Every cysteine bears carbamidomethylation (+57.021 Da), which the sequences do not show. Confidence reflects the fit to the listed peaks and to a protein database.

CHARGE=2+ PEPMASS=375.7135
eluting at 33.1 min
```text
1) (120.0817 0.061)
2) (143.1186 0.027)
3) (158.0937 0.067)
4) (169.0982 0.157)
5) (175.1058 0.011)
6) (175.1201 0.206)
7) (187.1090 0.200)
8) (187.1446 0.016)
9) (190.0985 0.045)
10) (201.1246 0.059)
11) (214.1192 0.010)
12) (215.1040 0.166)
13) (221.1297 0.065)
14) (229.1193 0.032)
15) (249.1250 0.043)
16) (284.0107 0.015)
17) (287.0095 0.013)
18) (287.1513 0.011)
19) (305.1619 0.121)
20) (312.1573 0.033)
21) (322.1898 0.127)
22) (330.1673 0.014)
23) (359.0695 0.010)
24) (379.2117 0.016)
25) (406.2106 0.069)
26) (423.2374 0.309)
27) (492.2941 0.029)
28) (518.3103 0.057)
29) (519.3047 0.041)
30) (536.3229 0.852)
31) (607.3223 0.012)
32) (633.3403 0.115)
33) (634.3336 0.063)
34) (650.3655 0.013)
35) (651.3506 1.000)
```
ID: VN(deam)LTFR
Confidence in the match: confident, 99%
Theoretical neutral mass: 749.4072 Da; Precursor neutral mass: 749.412 Da
Ions assigned:
Imm-F: 120.0817
y1-NH3+: 158.0937
y1+: 175.1201
a2+: 187.1090
N(deam)L-CO internal: 201.1246
b2+: 215.1040
TF-CO internal: 221.1297
N(deam)L internal: 229.1193
TF internal: 249.1250
y2-NH3+: 305.1619
N(deam)LT-H2O internal: 312.1573
y2+: 322.1898
N(deam)LT internal: 330.1673
y3-NH3+: 406.2106
y3+: 423.2374
y4-H2O+: 518.3103
y4+: 536.3229
y5-H2O+: 633.3403
y5+: 651.3506

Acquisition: Source species: Homo sapiens. Protease: trypsin. Fragmentation technique: HCD.